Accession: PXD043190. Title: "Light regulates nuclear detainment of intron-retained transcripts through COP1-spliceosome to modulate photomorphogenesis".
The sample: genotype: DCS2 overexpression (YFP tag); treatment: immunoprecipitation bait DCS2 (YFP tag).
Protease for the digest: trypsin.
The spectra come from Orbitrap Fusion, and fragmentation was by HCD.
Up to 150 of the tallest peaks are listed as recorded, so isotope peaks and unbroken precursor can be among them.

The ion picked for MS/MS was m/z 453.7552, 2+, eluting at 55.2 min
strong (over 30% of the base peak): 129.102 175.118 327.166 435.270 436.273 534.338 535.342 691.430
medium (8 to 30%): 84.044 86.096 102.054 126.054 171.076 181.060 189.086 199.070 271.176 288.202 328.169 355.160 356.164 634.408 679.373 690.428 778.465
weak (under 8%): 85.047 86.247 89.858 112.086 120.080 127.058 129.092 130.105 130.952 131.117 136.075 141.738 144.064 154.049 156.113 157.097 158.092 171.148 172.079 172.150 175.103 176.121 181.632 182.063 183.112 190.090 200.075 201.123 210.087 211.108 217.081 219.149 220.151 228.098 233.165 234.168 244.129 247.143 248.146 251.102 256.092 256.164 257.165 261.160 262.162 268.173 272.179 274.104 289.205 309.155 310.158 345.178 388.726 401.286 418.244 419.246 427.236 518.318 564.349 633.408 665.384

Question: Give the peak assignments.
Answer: y1 at 175.12; y2 at 288.20; y3 at 435.27; y4 at 534.34; y5 at 633.41; y6 at 690.43; b2 at 217.08; b3 at 274.10; y1-NH3 at 158.09; y2-NH3 at 271.18; y3-NH3 at 418.24; b2-H2O at 199.07; b3-H2O at 256.09; b4-H2O at 355.16; a1 at 102.05; a2 at 189.09; internal SGV at 244.13; internal GVV at 256.16; E-H2O immonium at 84.04; L/I immonium at 86.10; R-NH3 immonium at 112.09; F immonium at 120.08; E-H2O immonium M+1 at 85.05; y1 M+1 at 176.12; a2 M+1 at 190.09; b2-H2O M+1 at 200.08; y2-NH3 M+1 at 272.18; y2 M+1 at 289.21

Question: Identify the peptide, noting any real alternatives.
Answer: ESGVVFLR (secure)

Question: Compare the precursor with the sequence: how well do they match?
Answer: Calculated m/z 453.7558 implies an error of -1.3 ppm.